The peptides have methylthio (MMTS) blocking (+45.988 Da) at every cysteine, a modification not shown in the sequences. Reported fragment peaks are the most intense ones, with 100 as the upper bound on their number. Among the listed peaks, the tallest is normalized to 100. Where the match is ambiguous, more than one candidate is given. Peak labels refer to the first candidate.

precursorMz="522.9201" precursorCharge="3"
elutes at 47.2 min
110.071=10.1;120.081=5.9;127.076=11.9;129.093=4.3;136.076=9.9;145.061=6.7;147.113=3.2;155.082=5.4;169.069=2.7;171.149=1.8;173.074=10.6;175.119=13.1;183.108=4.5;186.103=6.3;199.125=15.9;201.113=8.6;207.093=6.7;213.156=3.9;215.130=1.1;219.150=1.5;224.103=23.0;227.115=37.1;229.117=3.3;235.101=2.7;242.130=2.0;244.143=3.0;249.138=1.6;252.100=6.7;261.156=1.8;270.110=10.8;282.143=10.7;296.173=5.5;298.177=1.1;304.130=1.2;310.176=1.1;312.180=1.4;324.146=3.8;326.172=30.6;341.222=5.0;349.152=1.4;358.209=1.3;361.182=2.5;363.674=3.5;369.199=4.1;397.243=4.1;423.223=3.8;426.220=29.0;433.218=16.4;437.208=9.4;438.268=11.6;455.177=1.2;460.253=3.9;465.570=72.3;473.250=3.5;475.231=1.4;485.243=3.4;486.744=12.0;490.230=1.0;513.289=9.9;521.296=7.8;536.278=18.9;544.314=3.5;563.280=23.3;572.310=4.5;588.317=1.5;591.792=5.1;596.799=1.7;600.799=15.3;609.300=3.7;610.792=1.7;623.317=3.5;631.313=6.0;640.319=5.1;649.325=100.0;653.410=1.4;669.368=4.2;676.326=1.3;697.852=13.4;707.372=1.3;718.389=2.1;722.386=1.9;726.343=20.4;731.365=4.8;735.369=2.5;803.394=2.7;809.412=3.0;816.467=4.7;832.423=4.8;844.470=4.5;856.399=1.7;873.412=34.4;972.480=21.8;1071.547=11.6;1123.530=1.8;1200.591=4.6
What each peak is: 175.119 y_1+, 312.180 y_2+, 369.199 y_3+, 426.220 y_4+, 563.280 y_5+, 282.143 y_5++, 726.343 y_6+, 363.674 y_6++, 873.412 y_7+, 437.208 y_7++, 972.480 y_8+, 486.744 y_8++, 1071.547 y_9+, 536.278 y_9++, 1200.591 y_10+, 600.799 y_10++, 649.325 y_11++, 433.218 y_11+++, 697.852 y_12++, 465.570 y_12+++, 270.110 b_3+, 591.792 y_10-H2O++, 640.319 y_11-H2O++, 252.100 b_3-H2O+, 349.152 b_4-H2O+, 676.326 b_7-H2O+, 1123.530 b_10-H2O+, 145.061 a_2+, 155.082 int GP, 229.117 int EV, 326.172 int PEV, 423.223 int PPEV, 572.310 int PEVVF, 735.369 int PEVVFY, 110.071 imm(H), 120.081 imm(F), 136.076 imm(Y)
ID: DGPPEVVFYHGGHR 99%
PTMs: none | Theoretical neutral mass: 1565.7375 Da | Share of listed intensity explained: 66% | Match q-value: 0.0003 | Protein match: Uncharacterized protein (POCTA_138.1.T0700183, A0A8S1VNC4) | Position in protein: 334-347 | Observed mass: 1565.738 Da

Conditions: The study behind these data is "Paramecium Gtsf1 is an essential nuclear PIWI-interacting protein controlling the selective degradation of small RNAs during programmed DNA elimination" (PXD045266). The sample is from Paramecium triaurelia. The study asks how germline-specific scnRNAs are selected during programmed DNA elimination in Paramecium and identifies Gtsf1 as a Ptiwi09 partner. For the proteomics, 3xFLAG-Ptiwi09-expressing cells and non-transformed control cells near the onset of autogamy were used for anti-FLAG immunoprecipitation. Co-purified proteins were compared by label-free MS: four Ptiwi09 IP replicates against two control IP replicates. Experimental condition: strain: 51; material: whole cells; time: about 1.5 h before onset of autogamy; extract: anti-FLAG immunoprecipitation. The proteins underwent trypsin digestion. Recorded on LTQ Orbitrap Elite.